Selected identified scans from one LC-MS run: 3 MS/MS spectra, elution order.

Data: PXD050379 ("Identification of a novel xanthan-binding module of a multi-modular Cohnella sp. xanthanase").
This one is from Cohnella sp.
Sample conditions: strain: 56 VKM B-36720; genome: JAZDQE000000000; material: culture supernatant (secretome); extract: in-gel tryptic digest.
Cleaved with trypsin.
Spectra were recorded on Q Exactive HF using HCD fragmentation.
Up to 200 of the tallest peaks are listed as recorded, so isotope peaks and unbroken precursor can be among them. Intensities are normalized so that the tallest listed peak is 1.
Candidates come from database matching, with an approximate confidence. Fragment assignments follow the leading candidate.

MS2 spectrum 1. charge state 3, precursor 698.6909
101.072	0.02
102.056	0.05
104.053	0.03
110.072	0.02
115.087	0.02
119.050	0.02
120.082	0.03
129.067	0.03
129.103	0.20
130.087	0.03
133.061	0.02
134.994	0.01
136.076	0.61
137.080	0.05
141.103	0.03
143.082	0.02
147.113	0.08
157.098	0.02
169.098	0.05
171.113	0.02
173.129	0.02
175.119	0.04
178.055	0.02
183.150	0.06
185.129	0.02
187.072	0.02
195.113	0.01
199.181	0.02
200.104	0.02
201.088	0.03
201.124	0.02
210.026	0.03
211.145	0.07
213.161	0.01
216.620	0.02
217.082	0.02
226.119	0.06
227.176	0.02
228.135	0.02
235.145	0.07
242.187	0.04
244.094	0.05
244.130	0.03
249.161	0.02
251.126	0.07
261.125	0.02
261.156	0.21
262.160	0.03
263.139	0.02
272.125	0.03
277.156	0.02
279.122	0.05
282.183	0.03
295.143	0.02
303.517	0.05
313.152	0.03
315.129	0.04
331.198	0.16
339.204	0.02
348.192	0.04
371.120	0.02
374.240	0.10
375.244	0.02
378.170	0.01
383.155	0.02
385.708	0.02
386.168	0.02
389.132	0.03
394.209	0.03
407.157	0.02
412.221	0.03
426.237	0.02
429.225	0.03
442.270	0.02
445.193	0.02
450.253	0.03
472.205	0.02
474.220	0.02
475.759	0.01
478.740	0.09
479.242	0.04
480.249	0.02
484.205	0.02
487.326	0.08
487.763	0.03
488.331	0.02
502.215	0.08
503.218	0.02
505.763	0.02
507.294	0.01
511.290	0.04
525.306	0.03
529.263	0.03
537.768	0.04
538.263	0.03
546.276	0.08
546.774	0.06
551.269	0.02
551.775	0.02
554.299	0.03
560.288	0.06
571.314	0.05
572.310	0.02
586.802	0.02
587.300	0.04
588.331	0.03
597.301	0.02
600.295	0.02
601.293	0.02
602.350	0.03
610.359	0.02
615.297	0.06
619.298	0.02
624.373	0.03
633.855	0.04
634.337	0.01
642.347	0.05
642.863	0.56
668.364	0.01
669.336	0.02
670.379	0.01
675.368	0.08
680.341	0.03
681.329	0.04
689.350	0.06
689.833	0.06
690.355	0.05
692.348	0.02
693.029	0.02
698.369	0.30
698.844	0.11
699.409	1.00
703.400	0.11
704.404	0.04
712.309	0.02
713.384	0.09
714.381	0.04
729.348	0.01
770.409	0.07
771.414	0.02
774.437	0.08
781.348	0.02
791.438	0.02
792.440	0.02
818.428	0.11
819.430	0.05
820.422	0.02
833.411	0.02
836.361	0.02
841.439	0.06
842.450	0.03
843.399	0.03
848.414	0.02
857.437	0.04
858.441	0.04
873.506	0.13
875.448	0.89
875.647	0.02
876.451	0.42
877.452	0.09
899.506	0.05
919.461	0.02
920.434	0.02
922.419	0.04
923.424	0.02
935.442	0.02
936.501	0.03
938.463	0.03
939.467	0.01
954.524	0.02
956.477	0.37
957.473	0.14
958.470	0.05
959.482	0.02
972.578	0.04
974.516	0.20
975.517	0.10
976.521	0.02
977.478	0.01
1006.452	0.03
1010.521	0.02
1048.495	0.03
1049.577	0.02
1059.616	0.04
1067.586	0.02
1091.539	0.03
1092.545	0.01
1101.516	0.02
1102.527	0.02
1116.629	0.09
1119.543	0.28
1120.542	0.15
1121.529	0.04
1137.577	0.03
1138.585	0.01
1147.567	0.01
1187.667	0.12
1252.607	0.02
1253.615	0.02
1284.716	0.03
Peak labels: 147.113 = y1 +K; 261.156 = y2 +N; 374.240 = y3 +I; 487.326 = y4 +L; 602.350 = y5 +D; 703.400 = y6 +T; 818.428 = y7 +D; 875.448 = y8 +G; 974.516 = y9 +V; 487.763 = y9++; 1137.577 = y10 +Y; 1252.607 = y11 +D; 242.187 = b2 +LK; 442.270 = b4 +EA; 571.314 = b5 +E; 642.347 = b6 +A; 713.384 = b7 +A; 770.409 = b8 +G; 385.708 = b8++; 841.439 = b9 +A; 956.477 = b10 +D; 478.740 = b10++; 1119.543 = b11 +Y; 129.103 = y1-H2O; 130.087 = y1-NH3; 244.130 = y2-NH3; 857.437 = y8-H2O; 429.225 = y8-H2O++; 560.288 = y10-H2O++; 277.156 = b5-H2O++; 348.192 = b7-H2O++; 412.221 = b9-H2O++; 938.463 = b10-H2O; 1101.516 = b11-H2O; 551.269 = b11-H2O++; 1091.539 = a11; 692.348 = prec-H2O+++; 101.072 = internal AG-CO; 115.087 = internal AA-CO; 129.067 = internal AG; 143.082 = internal AA; 157.098 = internal VG; 187.072 = internal AD; 199.181 = internal LI-CO; 200.104 = internal AAG; 201.088 = internal EA; 217.082 = internal DT; 227.176 = internal LI; 228.135 = internal IN; 235.145 = internal YV-CO; 244.094 = internal GAD; 263.139 = internal YV; 272.125 = internal AEA; 315.129 = internal AGAD; 389.132 = internal GDTD; 407.157 = internal GADY; 445.193 = internal DTDL; 102.056 = immonium E; 136.076 = immonium Y; 137.080 = immonium Y isotope; 262.160 = y2 isotope; 375.244 = y3 isotope; 479.242 = b10++ isotope; 488.331 = y4 isotope; 551.775 = b11-H2O++ isotope; 704.404 = y6 isotope; 714.381 = b7 isotope; 771.414 = b8 isotope; 819.430 = y7 isotope; 842.450 = b9 isotope; 858.441 = y8-H2O isotope; 876.451 = y8 isotope; 877.452 = y8 2nd isotope; 939.467 = b10-H2O isotope; 957.473 = b10 isotope; 958.470 = b10 2nd isotope; 975.517 = y9 isotope; 976.521 = y9 2nd isotope; 1092.545 = a11 isotope; 1102.527 = b11-H2O isotope; 1120.542 = b11 isotope; 1138.585 = y10 isotope; 1253.615 = y11 isotope
Potential peptides:
* LKEAEAAGADYVGDTDLINK selected as M+1 | 99%
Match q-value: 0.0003

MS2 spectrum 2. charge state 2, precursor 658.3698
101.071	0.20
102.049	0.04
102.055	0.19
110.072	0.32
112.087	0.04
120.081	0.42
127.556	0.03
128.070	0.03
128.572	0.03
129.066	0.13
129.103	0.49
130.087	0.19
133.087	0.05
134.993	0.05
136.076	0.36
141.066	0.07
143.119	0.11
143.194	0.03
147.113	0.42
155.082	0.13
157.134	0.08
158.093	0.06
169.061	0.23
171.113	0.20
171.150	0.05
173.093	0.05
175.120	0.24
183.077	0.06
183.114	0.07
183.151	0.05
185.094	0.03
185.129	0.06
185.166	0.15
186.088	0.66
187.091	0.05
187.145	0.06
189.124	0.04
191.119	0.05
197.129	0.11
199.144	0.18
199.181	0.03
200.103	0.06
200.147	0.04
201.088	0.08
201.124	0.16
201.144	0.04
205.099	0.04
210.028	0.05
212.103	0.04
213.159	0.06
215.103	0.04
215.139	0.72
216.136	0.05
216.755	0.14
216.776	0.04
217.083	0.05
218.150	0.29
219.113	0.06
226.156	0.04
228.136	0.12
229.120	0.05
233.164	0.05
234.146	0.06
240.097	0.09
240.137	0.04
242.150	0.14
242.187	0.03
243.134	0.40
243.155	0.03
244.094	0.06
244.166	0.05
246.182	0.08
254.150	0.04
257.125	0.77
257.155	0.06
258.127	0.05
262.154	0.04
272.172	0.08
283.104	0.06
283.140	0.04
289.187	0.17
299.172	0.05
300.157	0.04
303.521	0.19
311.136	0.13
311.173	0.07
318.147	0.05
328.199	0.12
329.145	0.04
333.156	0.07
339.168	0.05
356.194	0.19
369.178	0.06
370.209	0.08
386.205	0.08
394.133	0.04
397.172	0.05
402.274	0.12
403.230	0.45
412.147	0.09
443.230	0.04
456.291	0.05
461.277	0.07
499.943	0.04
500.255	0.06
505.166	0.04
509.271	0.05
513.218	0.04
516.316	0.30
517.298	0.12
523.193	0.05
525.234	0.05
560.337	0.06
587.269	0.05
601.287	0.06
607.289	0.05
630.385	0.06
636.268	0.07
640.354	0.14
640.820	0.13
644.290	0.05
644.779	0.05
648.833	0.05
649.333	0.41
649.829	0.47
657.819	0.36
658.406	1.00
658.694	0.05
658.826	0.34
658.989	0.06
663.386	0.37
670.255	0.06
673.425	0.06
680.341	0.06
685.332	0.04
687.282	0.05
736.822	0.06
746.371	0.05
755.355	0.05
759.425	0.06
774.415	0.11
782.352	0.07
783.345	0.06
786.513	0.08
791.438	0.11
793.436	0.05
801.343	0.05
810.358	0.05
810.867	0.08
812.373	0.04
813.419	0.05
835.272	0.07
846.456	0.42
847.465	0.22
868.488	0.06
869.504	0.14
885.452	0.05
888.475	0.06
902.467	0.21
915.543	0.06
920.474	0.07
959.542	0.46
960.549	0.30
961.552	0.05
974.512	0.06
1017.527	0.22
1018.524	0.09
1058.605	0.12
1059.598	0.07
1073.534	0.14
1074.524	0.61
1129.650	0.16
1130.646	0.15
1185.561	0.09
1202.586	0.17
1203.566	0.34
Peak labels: 147.113 = y1 +K; 246.182 = y2 +V; 402.274 = y4 +GV; 517.298 = y5 +D; 630.385 = y6 +I; 759.425 = y7 +E; 846.456 = y8 +S; 959.542 = y9 +I; 1058.605 = y10 +V; 1129.650 = y11 +A; 186.088 = b2 +GQ; 257.125 = b3 +A; 356.194 = b4 +V; 129.103 = y1-H2O; 130.087 = y1-NH3; 169.061 = b2-NH3; 240.097 = b3-NH3; 339.168 = b4-NH3; 158.093 = a2; 328.199 = a4; 299.172 = internal QAV; 101.071 = immonium Q; 102.055 = immonium E; 187.091 = b2 isotope; 258.127 = b3 isotope; 847.465 = y8 isotope; 960.549 = y9 isotope; 961.552 = y9 2nd isotope; 1130.646 = y11 isotope
Potential peptides:
* GQAVISEIDGVVK selected as M+1 | 99%
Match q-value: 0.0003

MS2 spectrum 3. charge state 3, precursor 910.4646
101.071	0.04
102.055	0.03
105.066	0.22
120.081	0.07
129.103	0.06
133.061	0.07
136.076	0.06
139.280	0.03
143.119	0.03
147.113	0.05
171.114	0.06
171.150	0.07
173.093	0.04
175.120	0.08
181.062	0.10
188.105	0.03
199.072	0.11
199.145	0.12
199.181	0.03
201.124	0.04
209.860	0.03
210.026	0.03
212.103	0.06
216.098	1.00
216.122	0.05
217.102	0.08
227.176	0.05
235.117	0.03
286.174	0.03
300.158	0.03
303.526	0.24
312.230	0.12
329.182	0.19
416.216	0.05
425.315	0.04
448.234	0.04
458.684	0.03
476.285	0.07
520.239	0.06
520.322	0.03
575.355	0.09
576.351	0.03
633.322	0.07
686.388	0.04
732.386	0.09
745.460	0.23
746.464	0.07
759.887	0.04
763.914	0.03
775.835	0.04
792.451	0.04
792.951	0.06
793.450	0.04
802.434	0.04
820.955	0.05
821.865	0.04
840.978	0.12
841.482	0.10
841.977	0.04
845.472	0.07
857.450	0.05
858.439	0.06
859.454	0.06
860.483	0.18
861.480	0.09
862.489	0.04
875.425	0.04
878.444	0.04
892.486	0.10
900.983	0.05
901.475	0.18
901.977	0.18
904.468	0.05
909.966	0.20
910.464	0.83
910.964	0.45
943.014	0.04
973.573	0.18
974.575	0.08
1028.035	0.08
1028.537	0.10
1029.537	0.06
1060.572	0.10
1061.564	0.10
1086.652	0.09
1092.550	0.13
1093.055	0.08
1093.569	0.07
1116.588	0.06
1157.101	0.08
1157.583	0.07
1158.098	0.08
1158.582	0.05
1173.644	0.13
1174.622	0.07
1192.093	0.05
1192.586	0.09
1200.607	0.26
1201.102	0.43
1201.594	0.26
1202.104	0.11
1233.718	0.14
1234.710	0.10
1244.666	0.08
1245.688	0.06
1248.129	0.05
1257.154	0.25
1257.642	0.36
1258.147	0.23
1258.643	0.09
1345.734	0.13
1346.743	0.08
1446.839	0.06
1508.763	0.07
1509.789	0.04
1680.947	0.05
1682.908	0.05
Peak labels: 175.120 = y1 +R; 476.285 = y4 +STI; 575.355 = y5 +V; 745.460 = y7 +GI; 860.483 = y8 +D; 973.573 = y9 +I; 1086.652 = y10 +I; 1233.718 = y11 +F; 1446.839 = y13 +NV; 792.451 = y14++ +H; 1680.947 = y15 +P; 840.978 = y15++; 1028.035 = y18++ +EMN; 1200.607 = y21++ +SEE; 1257.154 = y22++ +L; 216.098 = b2 +SQ; 329.182 = b3 +L; 416.216 = b4 +S; 821.865 = b14++; 1192.093 = y21-NH3++; 1248.129 = y22-H2O++; 199.072 = b2-NH3; 188.105 = a2; 143.119 = internal GI-CO; 171.114 = internal GI; 199.181 = internal II-CO; 201.124 = internal LS; 212.103 = internal NP; 227.176 = internal II; 448.234 = internal PHNV; 101.071 = immonium Q; 102.055 = immonium E; 120.081 = immonium F; 217.102 = b2 isotope; 746.464 = y7 isotope; 792.951 = y14++ isotope; 793.450 = y14++ 2nd isotope; 841.482 = y15++ isotope; 841.977 = y15++ 2nd isotope; 861.480 = y8 isotope; 862.489 = y8 2nd isotope; 974.575 = y9 isotope; 1028.537 = y18++ isotope; 1192.586 = y21-NH3++ isotope; 1201.102 = y21++ isotope; 1201.594 = y21++ 2nd isotope; 1202.104 = y21++ 3rd isotope
Potential peptides:
* SQLSEEEMNPHNVFIIDGIVSTIR selected as M+1 | 99%
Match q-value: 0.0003